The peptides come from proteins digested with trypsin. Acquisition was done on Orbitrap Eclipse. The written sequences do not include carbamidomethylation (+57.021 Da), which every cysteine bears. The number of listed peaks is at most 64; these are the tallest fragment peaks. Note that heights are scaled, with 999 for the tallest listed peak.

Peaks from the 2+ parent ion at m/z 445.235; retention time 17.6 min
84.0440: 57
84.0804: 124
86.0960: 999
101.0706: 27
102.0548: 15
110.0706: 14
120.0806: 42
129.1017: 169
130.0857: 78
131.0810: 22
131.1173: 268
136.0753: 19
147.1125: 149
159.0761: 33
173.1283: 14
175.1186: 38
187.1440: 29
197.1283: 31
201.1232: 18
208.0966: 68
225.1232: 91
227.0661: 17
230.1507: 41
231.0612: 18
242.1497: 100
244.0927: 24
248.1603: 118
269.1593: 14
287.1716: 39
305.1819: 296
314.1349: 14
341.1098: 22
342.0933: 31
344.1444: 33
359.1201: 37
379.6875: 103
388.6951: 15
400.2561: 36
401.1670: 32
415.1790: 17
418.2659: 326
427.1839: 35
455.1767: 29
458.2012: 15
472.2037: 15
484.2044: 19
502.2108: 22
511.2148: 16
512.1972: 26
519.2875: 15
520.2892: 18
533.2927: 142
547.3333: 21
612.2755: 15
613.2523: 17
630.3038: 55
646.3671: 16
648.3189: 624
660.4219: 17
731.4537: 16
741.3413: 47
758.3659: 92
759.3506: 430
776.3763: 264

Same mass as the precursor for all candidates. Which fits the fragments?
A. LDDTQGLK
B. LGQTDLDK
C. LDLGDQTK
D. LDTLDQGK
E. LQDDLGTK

Answer: E, LQDDLGTK. Matching the b and y ions to the spectrum gives 4 for A, 3 for B, 4 for C, 3 for D and 10 for E.

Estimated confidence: secure
Assigned peaks: 86.10 is imm. L/I, 648.32 is y6, 759.35 is y7-NH3, 418.27 is y4, 305.18 is y3, 776.38 is y7, 129.10 is y1-H2O, 147.11 is y1, 533.29 is y5, 84.08 is imm. K-NH3, 248.16 is y2, 379.69 is y7-H2O 2+, 242.15 is b2, 758.37 is y7-H2O, 225.12 is b2-NH3, 130.09 is y1-NH3, 84.04 is imm. Q-NH3, 630.30 is y6-H2O, 230.15 is y2-H2O, 287.17 is y3-H2O, 359.12 is int QDD, 400.26 is y4-H2O, 344.14 is int DDL, 159.08 is int GT, 401.17 is int DDLG, 455.18 is b4-NH3, 101.07 is imm. Q, 244.09 is int QD, 131.08 is int GT-CO, 231.06 is int DD, 201.12 is y4-NH3 2+, 472.20 is b4, 388.70 is y7 2+